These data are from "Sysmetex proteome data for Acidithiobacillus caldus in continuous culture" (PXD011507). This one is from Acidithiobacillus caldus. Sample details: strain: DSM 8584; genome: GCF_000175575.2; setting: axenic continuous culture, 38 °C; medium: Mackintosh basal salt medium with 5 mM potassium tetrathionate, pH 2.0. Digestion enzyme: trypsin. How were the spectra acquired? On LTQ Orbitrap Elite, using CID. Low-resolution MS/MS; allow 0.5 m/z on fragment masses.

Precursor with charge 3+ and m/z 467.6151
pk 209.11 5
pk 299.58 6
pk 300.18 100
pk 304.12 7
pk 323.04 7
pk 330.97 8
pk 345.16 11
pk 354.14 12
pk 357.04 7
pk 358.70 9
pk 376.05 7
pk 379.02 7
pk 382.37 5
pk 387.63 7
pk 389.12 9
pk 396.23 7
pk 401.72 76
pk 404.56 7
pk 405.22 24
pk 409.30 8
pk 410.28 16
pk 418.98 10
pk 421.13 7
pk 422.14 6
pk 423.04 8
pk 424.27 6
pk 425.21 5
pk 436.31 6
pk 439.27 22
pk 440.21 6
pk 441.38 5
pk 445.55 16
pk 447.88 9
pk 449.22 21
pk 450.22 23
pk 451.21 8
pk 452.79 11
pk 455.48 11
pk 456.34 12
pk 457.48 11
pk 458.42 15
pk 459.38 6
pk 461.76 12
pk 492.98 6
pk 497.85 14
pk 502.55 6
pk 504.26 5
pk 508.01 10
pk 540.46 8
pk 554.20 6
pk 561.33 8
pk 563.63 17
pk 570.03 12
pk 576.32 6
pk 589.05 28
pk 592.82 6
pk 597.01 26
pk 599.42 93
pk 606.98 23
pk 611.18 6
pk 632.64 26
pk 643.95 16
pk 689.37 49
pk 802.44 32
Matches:
  YAQAAALIPILTR [confident, 99%]
Mods: none
Theoretical neutral mass: 1399.8187 Da
Share of listed intensity explained: 47%
Bond coverage: 7 of 12
Protein match: Tetratricopeptide repeat protein (BAE27_08460, A0A1E7Z0I5)
Position in protein: 169-181
Protein's organism: Acidithiobacillus caldus
Precursor neutral mass: 1399.823 Da
Ion assignments: 300.18 -> y5++; 345.16 -> b7++ or b3-H2O; 389.12 -> y3; 401.72 -> b8++; 449.22 -> y8++; 450.22 -> b9++; 461.76 -> precursor-H2O+++; 497.85 -> b10-H2O++; 563.63 -> b11++; 576.32 -> b6; 599.42 -> y5; 689.37 -> b7; 802.44 -> b8